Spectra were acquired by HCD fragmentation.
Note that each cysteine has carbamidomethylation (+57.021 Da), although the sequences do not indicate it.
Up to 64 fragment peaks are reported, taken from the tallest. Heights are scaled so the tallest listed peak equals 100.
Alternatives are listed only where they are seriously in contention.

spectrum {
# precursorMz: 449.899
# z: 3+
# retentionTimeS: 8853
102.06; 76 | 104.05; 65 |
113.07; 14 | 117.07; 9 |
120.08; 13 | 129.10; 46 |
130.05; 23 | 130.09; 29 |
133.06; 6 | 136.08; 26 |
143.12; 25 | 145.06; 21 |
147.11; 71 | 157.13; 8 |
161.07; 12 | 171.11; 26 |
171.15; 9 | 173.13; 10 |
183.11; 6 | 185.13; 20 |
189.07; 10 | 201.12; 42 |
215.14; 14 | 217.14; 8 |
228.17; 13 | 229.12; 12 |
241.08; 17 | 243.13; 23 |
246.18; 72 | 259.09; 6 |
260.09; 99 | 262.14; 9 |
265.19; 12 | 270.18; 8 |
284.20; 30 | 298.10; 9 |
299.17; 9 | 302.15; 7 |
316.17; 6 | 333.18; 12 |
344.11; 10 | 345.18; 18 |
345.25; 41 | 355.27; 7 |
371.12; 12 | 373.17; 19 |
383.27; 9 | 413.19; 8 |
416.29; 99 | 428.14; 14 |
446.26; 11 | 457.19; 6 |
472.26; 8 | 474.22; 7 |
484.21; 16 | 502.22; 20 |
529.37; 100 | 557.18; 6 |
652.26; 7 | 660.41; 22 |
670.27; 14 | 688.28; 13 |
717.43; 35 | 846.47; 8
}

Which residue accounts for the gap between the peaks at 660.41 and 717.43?
Taking the difference yields 57.02, in agreement with glycine (G), residue mass 57.02.

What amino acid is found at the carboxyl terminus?
It is lysine (K).

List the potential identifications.
SGDLEEGMLAVVK
Conf.: very high

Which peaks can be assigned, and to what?
immonium E 102.06, immonium M 104.05, a2 117.07, y1-H2O 129.10, y1-NH3 130.09, internal AV-CO 143.12, b2 145.06, y1 147.11, internal LA-CO 157.13, internal GM-CO 161.07, internal AV 171.11, y3(2+) 173.13, internal LA 185.13, internal GM 189.07, internal DL-CO 201.12, internal LE-CO 215.14, y2-H2O 228.17, internal DL 229.12, internal EE-H2O 241.08, internal LE 243.13, y2 246.18, internal EE 259.09, b3 260.09, y5(2+) 265.19, internal AVV 270.18, internal LAV 284.20, internal GML 302.15, internal MLA 316.17, a4 345.18, y3 345.25, b4 373.17, internal LAVV 383.27, y4 416.29, a5 474.22, b5-H2O 484.21, b5 502.22, y5 529.37, y6 660.41, b7-H2O 670.27, b7 688.28, y7 717.43, y8 846.47

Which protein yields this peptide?
Annexin A11 (ANXA11, P50995), residues 415 to 427.

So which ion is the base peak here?
Ion: y5. m/z: 529.37. Corresponds to the last 5 residues (LAVVK), charge 1+.

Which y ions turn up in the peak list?
y1, y2, y3, y4, y5, y6, y7 and y8.